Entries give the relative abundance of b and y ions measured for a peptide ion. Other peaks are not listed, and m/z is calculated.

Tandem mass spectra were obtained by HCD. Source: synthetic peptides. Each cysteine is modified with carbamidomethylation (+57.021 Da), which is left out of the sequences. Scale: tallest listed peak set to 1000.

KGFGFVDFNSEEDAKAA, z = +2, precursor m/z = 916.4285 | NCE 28
161.092|48 (y2)
186.124|32 (b2)
289.187|397 (y3)
333.192|79 (b3)
360.224|302 (y4)
390.214|64 (b4)
475.251|95 (y5)
537.282|191 (b5)
550.264|48 (b10++)
604.294|64 (y6)
614.785|32 (b11++)
636.350|302 (b6)
679.307|48 (b12++)
733.336|48 (y7)
736.820|143 (b13++)
751.377|317 (b7)
772.339|48 (b14++)
820.368|48 (y8)
836.386|95 (b15++)
871.905|1000 (b16++)
898.446|191 (b8)
934.411|79 (y9)
1012.489|175 (b9)
1081.480|127 (y10)
1099.521|95 (b10)
1196.507|79 (y11)
1228.563|127 (b11)
1295.575|64 (y12)
1357.606|111 (b12)
1442.643|16 (y13)
1472.633|143 (b13)
1543.670|159 (b14)

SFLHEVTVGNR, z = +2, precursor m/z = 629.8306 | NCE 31
175.119|100 (y1)
235.108|330 (b2)
289.162|10 (y2)
346.183|120 (y3)
348.192|30 (b3)
445.252|90 (y4)
456.238|1000 (y8++)
485.251|190 (b4)
512.780|260 (y9++)
546.299|330 (y5)
586.315|100 (y10++)
614.293|200 (b5)
645.368|600 (y6)
713.362|90 (b6)
774.410|940 (y7)
814.409|40 (b7)
911.469|570 (y8)
913.478|10 (b8)
970.499|10 (b9)
1024.553|110 (y9)

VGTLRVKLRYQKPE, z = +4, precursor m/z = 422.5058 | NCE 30
157.097|10 (b2)
245.113|140 (y2)
477.293|10 (y11+++)
481.637|20 (b12+++)
510.975|110 (y12+++)
529.982|1000 (y13+++)
531.309|30 (y8++)

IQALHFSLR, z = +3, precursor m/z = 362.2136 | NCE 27
175.119|112 (y1)
242.150|56 (b2)
288.203|34 (y2)
313.187|79 (b3)
330.185|1000 (y5++)
375.235|281 (y3)
386.727|157 (y6++)
422.245|247 (y7++)
486.275|79 (y8++)
522.303|652 (y4)
659.362|270 (y5)
772.446|101 (y6)
843.484|22 (y7)

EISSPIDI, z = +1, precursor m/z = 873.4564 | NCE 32
247.129|90 (y2)
330.166|190 (b3)
360.213|80 (y3)
417.198|130 (b4)
457.266|1000 (y4)
514.251|180 (b5)
544.298|270 (y5)
627.335|80 (b6)
742.362|50 (b7)

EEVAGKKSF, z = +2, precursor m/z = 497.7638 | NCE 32
166.086|190 (y1)
253.118|160 (y2)
259.092|890 (b2)
283.668|30 (y5++)
319.187|240 (y6++)
358.161|120 (b3)
368.721|400 (y7++)
381.213|340 (y3)
415.224|180 (b8++)
433.243|110 (y8++)
509.308|100 (y4)
566.330|600 (y5)
637.367|1000 (y6)
736.435|560 (y7)
742.409|40 (b7)
829.441|120 (b8)
865.478|50 (y8)

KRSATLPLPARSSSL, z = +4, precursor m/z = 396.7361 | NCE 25
132.102|250 (y1)
219.134|50 (y2)
272.664|10 (b5++)
329.206|1000 (b6++)
359.198|540 (y7++)
377.732|810 (b7++)
397.916|10 (b11+++)
434.274|600 (b8++)
455.937|80 (b13+++)
484.948|320 (b14+++)
485.947|20 (y14+++)
544.320|30 (b5)
549.299|50 (y5)
620.336|150 (y6)
657.404|200 (b6)
683.402|40 (b13++)
717.389|720 (y7)
754.457|40 (b7)
867.541|40 (b8)